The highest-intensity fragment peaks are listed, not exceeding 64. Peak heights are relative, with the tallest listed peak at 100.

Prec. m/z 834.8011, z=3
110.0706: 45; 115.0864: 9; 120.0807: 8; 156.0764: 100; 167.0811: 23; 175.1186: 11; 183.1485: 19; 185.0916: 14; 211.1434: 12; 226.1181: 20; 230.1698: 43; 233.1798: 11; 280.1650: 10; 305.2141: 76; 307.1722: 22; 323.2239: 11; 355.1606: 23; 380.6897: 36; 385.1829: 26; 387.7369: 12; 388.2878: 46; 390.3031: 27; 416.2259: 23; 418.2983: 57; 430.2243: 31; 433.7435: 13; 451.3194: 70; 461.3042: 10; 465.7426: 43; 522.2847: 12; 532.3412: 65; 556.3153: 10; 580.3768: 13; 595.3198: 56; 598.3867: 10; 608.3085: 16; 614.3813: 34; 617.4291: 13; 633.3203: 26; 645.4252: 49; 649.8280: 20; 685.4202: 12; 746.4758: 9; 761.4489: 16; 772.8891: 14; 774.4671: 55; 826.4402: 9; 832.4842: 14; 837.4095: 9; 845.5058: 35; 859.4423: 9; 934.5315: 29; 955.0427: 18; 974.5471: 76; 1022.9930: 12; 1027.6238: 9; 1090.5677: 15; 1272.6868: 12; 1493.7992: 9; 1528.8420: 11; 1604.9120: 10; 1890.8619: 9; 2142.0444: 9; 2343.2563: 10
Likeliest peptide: [TMTpro]-INLEAEPQEFK[TMTpro]PIGTAH 99%
Modified residues: a TMTpro tag on the N-terminus and a TMTpro tag on K11
Theoretical neutral mass: 2501.3775 Da
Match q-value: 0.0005
Protein match: PDZ and LIM domain protein 3 (Pdlim3, O70209)
Location: 103-119
Species: Mus musculus
Termini: one end was not made by the enzyme
Order taken from the database: P7-F10, P12-I13, G14-A16
Matched peaks:
110.0706: 45 = imm(H); 115.0864: 9 = ?; 120.0807: 8 = imm(F); 156.0764: 100 = y1; 167.0811: 23 = ?; 175.1186: 11 = ?; 183.1485: 19 = ?; 185.0916: 14 = ?; 211.1434: 12 = ?; 226.1181: 20 = ?; 230.1698: 43 = ?; 233.1798: 11 = ?; 280.1650: 10 = ?; 305.2141: 76 = whole tag; 307.1722: 22 = ?; 323.2239: 11 = ?; 355.1606: 23 = int EPQ; 380.6897: 36 = ?; 385.1829: 26 = y4; 387.7369: 12 = ?; 388.2878: 46 = ?; 390.3031: 27 = a1; 416.2259: 23 = ?; 418.2983: 57 = b1; 430.2243: 31 = ?; 433.7435: 13 = ?; 451.3194: 70 = ?; 461.3042: 10 = ?; 465.7426: 43 = ?; 522.2847: 12 = ?; 532.3412: 65 = b2; 556.3153: 10 = ?; 580.3768: 13 = ?; 595.3198: 56 = y6; 598.3867: 10 = ?; 608.3085: 16 = ?; 614.3813: 34 = ?; 617.4291: 13 = a3; 633.3203: 26 = ?; 645.4252: 49 = b3; 649.8280: 20 = ?; 685.4202: 12 = ?; 746.4758: 9 = a4; 761.4489: 16 = ?; 772.8891: 14 = ?; 774.4671: 55 = b4; 826.4402: 9 = ?; 832.4842: 14 = ?; 837.4095: 9 = ?; 845.5058: 35 = b5; 859.4423: 9 = ?; 934.5315: 29 = int PQEFK[TMTpro]; 955.0427: 18 = ?; 974.5471: 76 = b6; 1022.9930: 12 = ?; 1027.6238: 9 = y7; 1090.5677: 15 = ?; 1272.6868: 12 = ?; 1493.7992: 9 = ?; 1528.8420: 11 = y11; 1604.9120: 10 = ?; 1890.8619: 9 = ?; 2142.0444: 9 = ?; 2343.2563: 10 = ?

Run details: The sample originates from Mus musculus. Sample conditions: strain: C57BL/6J; genotype: wild type; mixed in run: ages 6, 15, 24 and 30 months. Digestion was done with trypsin. Spectra were acquired on Orbitrap Fusion Lumos.